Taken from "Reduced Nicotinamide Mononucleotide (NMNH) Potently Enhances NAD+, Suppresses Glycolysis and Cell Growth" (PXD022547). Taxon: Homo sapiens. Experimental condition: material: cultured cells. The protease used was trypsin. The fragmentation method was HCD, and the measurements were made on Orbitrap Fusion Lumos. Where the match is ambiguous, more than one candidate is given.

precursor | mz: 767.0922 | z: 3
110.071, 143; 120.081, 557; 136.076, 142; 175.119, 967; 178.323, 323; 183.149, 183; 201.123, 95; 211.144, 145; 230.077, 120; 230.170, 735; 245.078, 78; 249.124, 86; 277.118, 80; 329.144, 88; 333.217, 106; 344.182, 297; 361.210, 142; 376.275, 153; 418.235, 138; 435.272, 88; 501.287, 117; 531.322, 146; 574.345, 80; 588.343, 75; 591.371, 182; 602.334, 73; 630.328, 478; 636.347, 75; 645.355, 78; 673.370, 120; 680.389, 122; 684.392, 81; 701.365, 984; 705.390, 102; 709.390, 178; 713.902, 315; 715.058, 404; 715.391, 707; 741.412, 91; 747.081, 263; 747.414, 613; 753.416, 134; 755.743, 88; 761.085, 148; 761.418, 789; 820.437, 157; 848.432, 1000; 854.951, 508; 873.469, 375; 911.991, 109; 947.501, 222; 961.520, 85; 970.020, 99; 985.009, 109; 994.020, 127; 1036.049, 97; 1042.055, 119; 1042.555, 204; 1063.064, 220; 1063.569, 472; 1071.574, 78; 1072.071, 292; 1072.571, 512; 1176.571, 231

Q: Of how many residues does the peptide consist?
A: 16 residues long.

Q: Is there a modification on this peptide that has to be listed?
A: Yes, it is modified: a TMT 6/10/11-plex tag on the N-terminus and a TMT 6/10/11-plex tag on K8.

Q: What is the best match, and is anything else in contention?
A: [+229.1629]-MGIGGLDK[+229.1629]EFSDIFRR
Match probability: 0.99

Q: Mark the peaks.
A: 175.119 = y1 +R, 591.371 = y4 +IFR, 713.902 = y9^2, 970.020 = y15^2, 361.210 = b1 +[+229.1629]-M, 418.235 = b2 +G, 531.322 = b3 +I, 588.343 = b4 +G, 645.355 = b5 +G, 873.469 = b7 +LD, 680.389 = b9^2 +K[+229.1629]E, 854.951 = b12^2 +FSD, 985.009 = b14^2 +IF, 1063.064 = b15^2 +R, 574.345 = y4-NH3, 705.390 = y9-NH3^2, 961.520 = y15-NH3^2, 333.217 = a1, 761.085 = p-H2O^3, 761.418 = p-NH3^3, 602.334 = DK[+229.1629]E internal, 120.081 = imm F, 230.170 = intact tag, 1063.569 = b15^2+i